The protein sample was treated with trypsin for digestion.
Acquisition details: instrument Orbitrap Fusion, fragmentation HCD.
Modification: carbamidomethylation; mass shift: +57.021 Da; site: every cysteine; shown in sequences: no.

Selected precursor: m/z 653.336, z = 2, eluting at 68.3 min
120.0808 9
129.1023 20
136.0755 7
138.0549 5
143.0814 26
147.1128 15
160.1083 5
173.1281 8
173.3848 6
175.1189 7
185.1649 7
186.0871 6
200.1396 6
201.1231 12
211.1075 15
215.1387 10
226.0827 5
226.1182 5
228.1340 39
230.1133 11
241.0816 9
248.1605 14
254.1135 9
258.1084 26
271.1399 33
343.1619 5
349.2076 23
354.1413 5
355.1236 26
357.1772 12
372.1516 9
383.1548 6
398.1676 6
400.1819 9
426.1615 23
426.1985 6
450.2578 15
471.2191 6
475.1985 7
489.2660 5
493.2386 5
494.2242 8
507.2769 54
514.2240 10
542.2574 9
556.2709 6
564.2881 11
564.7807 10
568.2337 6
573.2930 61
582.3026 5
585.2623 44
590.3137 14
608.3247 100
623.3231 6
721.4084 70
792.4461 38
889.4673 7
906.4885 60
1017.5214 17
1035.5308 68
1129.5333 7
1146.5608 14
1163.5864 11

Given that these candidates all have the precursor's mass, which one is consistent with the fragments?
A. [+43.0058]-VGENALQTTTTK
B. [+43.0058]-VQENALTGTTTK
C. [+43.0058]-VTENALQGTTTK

B
Count of matched b and y ions: 10 for A, 17 for B and 8 for C.

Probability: 85%
Interpreted peaks:
y6 608.32
y7 721.41
y10 1035.53
y11-18^2 573.29
y9 906.49
y5 507.28
b5 585.26
y8 792.45
b2 271.14
b1 143.08
internal QE 258.11
y3 349.21
y1-18 129.10
y10-18 1017.52
y4 450.26
y1 147.11
y11-17 1146.56
y2 248.16
y6-18 590.31
internal QE-28 230.11
y11 1163.59
internal LT 215.14
b4 514.22
internal QEN 372.15
b2-17 254.11
b3 400.18
y9-17 889.47
b3-17 383.15
internal NA 186.09
b5-17 568.23
y5-18 489.27
internal QEN-18 354.14
y11^2 582.30